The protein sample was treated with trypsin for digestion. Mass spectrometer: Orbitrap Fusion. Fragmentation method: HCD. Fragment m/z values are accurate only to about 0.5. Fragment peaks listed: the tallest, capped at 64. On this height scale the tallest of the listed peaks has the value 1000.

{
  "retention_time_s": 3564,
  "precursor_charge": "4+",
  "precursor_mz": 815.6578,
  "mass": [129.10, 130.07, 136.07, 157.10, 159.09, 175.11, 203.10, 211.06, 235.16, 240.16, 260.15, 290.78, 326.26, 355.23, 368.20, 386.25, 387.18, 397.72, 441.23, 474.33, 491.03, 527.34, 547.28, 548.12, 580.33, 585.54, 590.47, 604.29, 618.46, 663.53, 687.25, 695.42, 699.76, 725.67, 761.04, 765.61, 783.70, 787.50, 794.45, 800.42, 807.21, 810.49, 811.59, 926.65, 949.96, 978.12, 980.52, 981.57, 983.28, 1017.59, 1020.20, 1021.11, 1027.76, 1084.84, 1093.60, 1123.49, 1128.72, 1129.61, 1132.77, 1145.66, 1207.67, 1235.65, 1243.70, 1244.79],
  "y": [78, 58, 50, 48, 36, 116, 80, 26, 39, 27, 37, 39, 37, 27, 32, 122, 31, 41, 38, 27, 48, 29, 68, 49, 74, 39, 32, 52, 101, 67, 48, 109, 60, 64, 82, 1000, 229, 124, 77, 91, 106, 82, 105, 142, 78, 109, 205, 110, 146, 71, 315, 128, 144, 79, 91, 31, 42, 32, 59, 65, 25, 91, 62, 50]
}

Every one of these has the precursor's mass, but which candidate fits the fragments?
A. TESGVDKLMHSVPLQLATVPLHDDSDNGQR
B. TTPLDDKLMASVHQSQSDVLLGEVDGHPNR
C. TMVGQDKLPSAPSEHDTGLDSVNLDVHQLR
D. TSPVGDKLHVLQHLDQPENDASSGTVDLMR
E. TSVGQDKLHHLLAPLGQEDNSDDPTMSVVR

It's B: TTPLDDKLMASVHQSQSDVLLGEVDGHPNR. Matched b and y ion counts: 6 for A, 23 for B, 15 for C, 6 for D and 5 for E.

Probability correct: 99%
Ions assigned: y(3) = 386.25, y(5) = 580.33, y(5)^2+ = 290.78, y(6) = 695.42, y(7) = 794.45, y(7)^2+ = 397.72, y(9) = 980.52, y(10) = 1093.60, y(10)^2+ = 547.28, y(28)^3+ = 1020.20, b(2) = 203.10, b(18)^2+ = 978.12, b(19)^2+ = 1027.76, y(1)-18 = 157.10, y(3)-18 = 368.20, a(11) = 1145.66, y(1) or a(2) = 175.11, prec-18^4+ = 811.59, y(3) isotope = 387.18, y(9) isotope = 981.57